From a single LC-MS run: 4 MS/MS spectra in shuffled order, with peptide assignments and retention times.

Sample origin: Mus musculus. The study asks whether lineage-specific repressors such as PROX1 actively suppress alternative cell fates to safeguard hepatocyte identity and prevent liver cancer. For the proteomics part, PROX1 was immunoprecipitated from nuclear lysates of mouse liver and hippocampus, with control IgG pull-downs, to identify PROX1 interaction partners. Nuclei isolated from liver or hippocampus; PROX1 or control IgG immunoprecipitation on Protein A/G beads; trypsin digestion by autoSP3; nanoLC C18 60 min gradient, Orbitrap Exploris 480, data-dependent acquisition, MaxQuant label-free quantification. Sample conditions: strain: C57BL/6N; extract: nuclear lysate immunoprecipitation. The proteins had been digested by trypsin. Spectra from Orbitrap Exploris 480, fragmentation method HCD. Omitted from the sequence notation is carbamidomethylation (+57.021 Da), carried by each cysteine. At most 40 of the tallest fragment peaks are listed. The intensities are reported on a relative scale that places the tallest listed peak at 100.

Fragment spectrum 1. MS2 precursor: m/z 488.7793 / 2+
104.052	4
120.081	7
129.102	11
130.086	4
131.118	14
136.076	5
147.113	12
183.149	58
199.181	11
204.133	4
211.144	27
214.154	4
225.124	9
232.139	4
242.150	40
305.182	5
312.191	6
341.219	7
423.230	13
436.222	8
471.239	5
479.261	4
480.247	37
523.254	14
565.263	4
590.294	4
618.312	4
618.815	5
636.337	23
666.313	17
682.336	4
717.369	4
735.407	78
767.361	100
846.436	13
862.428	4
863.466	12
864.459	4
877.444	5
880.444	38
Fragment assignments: 147.113: y1 +K | 204.133: y2 +G | 305.182: y3 +T | 436.222: y4 +M | 523.254: y5 +S | 636.337: y6 +L | 735.407: y7 +V | 863.466: y8 +Q | 242.150: b2 +IQ | 341.219: b3 +V | 129.102: y1-18 | 130.086: y1-17 | 846.436: y8-17 | 423.230: y8-18^2 | 225.124: b2-17 | 214.154: a2 | 104.052: immonium M
Rank 1: IQVLSMTGK (confidence 99%)
RT: 25.4 min

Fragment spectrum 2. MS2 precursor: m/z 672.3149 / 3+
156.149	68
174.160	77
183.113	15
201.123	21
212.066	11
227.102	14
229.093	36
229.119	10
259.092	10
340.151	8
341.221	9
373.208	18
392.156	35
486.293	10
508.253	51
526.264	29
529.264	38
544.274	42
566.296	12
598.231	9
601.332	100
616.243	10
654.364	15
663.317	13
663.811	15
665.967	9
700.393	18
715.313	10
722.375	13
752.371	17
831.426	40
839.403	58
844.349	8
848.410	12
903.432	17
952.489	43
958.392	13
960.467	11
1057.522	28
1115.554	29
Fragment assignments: 373.208: y3 +PEK | 486.293: y4 +L | 700.393: y6 +VD | 831.426: y7 +M | 960.467: y8 +E | 1057.522: y9 +P | 529.264: y9^2 | 229.119: b2 +EV | 616.243: b5 +EEE | 715.313: b6 +V | 844.349: b7 +E | 958.392: b8 +N | 340.151: b3-18 | 598.231: b5-18 | 201.123: a2
Rank 1: EVEEEVENPEMVDLPEK (confidence 99%)
RT: 29.7 min

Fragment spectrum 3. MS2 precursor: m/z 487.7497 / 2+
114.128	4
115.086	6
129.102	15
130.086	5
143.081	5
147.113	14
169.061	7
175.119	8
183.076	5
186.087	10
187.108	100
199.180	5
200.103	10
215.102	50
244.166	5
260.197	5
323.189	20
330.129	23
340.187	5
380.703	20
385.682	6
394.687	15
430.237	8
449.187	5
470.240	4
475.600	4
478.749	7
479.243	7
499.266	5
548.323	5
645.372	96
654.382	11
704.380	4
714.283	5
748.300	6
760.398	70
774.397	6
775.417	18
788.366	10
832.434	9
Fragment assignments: 147.113: y1 +K | 548.323: y4 +SWK | 645.372: y5 +P | 323.189: y5^2 | 760.398: y6 +D | 380.703: y6^2 | 430.237: y7^2 +V | 215.102: b2 +DV | 330.129: b3 +D | 129.102: y1-18 | 130.086: y1-17 | 187.108: a2 | 478.749: p-18^2 | 499.266: int PSWK
Rank 1: DVDPSWKK (confidence 99%)
RT: 13.8 min

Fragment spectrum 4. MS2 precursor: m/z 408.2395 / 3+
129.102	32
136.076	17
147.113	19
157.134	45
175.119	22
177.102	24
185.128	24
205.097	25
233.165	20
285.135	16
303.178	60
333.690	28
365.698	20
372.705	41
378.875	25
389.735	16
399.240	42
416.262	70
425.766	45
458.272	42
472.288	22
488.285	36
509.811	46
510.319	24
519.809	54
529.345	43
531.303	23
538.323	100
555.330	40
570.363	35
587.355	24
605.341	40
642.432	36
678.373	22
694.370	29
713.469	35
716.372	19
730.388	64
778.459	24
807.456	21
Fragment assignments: 175.119: y1 +R | 303.178: y3 +AG | 416.262: y4 +I | 529.345: y5 +I | 642.432: y6 +L | 713.469: y7 +A | 425.766: y8^2 +H | 509.811: y10^2 +PA | 538.323: y11^2 +G | 205.097: b2 +FG | 694.370: b7 | 807.456: b8 +I | 399.240: y4-17 | 177.102: a2 | 157.134: int AL-28 | 185.128: int AL
Rank 1: FGPAHALIIAGR (confidence 99%)
RT: 26.9 min